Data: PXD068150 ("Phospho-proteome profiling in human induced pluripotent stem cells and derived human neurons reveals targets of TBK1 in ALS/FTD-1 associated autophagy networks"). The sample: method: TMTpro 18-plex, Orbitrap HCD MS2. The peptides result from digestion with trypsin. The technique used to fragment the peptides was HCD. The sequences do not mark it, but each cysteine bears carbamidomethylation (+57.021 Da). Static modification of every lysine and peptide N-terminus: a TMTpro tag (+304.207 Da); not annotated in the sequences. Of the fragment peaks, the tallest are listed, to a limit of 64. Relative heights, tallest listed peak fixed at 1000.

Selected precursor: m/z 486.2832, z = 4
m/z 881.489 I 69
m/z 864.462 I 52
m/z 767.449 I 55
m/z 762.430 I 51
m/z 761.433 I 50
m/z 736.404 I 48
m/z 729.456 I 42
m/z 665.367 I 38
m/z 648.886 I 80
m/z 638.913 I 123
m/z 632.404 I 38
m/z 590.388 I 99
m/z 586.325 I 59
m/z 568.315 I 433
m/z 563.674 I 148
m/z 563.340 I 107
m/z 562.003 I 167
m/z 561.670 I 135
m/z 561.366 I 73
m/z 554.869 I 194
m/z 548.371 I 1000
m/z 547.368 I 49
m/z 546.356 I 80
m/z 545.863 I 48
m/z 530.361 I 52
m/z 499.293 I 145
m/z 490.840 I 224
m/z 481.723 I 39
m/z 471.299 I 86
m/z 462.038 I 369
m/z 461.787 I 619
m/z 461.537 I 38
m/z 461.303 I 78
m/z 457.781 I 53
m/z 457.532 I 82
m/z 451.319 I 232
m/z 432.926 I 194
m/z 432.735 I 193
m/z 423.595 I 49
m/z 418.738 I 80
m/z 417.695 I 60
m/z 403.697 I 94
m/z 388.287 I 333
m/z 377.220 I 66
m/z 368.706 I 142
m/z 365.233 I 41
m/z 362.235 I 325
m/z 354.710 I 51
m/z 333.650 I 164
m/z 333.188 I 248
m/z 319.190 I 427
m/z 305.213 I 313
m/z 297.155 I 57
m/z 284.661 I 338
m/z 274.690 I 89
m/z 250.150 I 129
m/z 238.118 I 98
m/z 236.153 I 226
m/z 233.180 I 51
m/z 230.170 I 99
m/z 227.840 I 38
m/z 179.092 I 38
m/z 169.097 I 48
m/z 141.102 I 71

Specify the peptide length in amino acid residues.
Peptide length = 9 residues.

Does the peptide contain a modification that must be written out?
Yes. Modification(s): phosphorylation on S3.

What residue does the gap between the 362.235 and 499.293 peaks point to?
A residue mass of 137.059, that of histidine (H), matches the observed gap of 137.058.

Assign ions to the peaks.
- 451.32: y1
- 548.37: y2
- 274.69: y2 2+
- 490.84: y3 2+
- 554.87: y4 2+
- 590.39: y5 2+
- 638.91: y6 2+
- 362.24: b1
- 499.29: b2
- 250.15: b2 2+
- 333.65: b3 2+
- 417.70: b5 2+
- 481.72: b6 2+
- 530.36: y2-H2O
- 546.36: y4-NH3 2+
- 568.32: b3-H3PO4
- 284.66: b3-H3PO4 2+
- 665.37: b4-H3PO4
- 333.19: b4-H3PO4 2+
- 736.40: b5-H3PO4
- 368.71: b5-H3PO4 2+
- 864.46: b6-H3PO4
- 432.74: b6-H3PO4 2+
- 648.89: b7-H3PO4 2+
- 471.30: a2
- 461.79: parent-H3PO4 4+
- 141.10: int PA-CO
- 169.10: int PA
- 297.16: int PAQ
- 561.37: int QK
- 632.40: int AQK
- 729.46: int PAQK
- 305.21: tag ion
- 462.04: parent-H3PO4 4+ isotope

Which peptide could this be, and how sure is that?
GHS(+79.97)PAQKPK
Certainty: near certain

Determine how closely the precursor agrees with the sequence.
Error in ppm: +0.9 (calculated m/z 486.2827).

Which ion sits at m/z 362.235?
The peak at m/z 362.235 comes from b1, that is, the first residue (G), charge 1+.